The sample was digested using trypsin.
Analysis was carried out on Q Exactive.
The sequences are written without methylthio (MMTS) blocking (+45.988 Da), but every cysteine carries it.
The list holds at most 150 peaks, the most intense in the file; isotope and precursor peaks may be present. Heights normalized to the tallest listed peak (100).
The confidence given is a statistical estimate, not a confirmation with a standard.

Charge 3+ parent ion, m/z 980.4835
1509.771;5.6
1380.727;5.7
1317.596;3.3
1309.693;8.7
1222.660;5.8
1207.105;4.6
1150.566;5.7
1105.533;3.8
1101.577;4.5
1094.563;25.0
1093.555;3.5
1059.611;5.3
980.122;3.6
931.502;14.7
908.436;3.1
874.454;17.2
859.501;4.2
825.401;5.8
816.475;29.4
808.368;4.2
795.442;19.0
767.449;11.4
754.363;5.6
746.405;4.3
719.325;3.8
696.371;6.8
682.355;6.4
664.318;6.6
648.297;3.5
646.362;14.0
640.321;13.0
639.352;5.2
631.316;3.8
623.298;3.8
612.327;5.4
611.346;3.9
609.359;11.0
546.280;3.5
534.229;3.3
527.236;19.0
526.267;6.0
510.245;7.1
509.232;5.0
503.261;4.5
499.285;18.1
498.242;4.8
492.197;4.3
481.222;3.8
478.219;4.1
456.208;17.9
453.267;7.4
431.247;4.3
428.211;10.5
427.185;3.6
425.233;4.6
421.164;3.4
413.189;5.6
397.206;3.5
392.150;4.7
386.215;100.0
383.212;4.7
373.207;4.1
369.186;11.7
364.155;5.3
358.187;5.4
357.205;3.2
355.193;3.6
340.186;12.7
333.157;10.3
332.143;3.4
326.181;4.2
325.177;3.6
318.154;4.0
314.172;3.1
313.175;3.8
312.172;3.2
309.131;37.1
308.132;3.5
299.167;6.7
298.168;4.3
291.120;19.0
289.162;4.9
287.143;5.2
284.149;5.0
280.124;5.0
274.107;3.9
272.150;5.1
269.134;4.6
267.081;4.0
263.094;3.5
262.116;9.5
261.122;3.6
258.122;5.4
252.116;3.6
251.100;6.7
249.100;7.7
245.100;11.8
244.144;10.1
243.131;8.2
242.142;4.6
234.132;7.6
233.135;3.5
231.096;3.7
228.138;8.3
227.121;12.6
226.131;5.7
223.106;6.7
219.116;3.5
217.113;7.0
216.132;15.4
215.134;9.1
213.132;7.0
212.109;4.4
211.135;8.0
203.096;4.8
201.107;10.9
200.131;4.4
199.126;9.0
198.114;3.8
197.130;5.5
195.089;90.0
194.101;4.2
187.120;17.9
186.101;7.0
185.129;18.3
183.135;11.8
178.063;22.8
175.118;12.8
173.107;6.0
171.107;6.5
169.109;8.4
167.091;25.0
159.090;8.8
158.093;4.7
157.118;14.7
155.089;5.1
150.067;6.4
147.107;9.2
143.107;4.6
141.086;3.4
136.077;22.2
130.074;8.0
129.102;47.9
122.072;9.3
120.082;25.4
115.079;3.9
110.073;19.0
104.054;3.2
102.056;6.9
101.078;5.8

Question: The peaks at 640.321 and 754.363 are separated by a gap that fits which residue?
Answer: A difference of 114.042 is observed; it matches asparagine (N), residue mass 114.043.

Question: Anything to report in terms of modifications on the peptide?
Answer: Modifications to report: none.

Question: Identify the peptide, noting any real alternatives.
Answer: GHNFALNATFDEIEASKYDGLFIPGGR (near certain, 99%)

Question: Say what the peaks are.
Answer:
m/z 102.06: immonium E
m/z 110.07: immonium H
m/z 120.08: immonium F
m/z 136.08: immonium Y
m/z 158.09: y1-NH3
m/z 167.09: a2
m/z 175.12: y1
m/z 185.13: int(AL)
m/z 195.09: b2
m/z 262.12: int(NF)
m/z 289.16: y3
m/z 291.12: b3-H2O
m/z 309.13: b3
m/z 314.17: int(IEA)
m/z 333.16: int(NFA)
m/z 369.19: y4-NH3
m/z 386.22: y4
m/z 527.24: b5
m/z 612.33: a6
m/z 623.30: b6-NH3
m/z 640.32: b6
m/z 646.36: y6
m/z 682.36: y13-NH3²⁺
m/z 754.36: b7
m/z 808.37: b8-NH3
m/z 816.48: y8
m/z 825.40: b8
m/z 908.44: b9-H2O
m/z 931.50: y9
m/z 1094.56: y10
m/z 1150.57: y21²⁺
m/z 1207.11: y22²⁺
m/z 1222.66: y11
m/z 1309.69: y12
m/z 1317.60: b12
m/z 1380.73: y13
m/z 1509.77: y14

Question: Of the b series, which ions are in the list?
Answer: b2, b3, b5, b6, b7, b8 and b12.

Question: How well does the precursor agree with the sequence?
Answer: theoretical_mz=980.4823; error=+1.3 ppm.

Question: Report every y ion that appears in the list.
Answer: y1, y3, y4, y6, y8, y9, y10, y11, y12, y13, y14, y21 and y22.

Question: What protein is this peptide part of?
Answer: DJ-1/PfpI domain-containing protein (KY290_014772, A0ABQ7VRV0), residues 65 to 91; it is shared, with other genes numbering 1.